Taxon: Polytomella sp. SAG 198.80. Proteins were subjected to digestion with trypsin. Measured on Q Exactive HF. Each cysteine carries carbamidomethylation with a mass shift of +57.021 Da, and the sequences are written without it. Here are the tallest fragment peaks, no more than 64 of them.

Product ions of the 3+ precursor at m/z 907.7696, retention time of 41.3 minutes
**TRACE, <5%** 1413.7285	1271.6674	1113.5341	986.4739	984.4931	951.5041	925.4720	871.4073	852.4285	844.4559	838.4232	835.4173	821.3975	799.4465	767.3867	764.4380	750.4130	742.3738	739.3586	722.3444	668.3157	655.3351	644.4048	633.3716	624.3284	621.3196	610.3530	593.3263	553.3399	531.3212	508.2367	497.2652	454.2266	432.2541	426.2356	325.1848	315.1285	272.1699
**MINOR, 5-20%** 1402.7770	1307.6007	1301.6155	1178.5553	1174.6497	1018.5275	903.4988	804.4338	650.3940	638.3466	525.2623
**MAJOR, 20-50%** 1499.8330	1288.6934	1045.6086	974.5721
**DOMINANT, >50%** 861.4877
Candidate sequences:
  LSTEPSKGGEVSEIECDVCLVSIGR (confidence 0.90)
Theoretical neutral mass: 2720.2997 Da
Error: -4.7 ppm
Bonds covered: 10 of 24
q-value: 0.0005
Marked peaks: y4 = 432.2541, y5 = 531.3212, y6 = 644.4048, y7 = 804.4338, y8 = 903.4988, b10 = 986.4739, y9 = 1018.5275, y10 = 1178.5553, b13 = 1301.6155, y11 = 1307.6007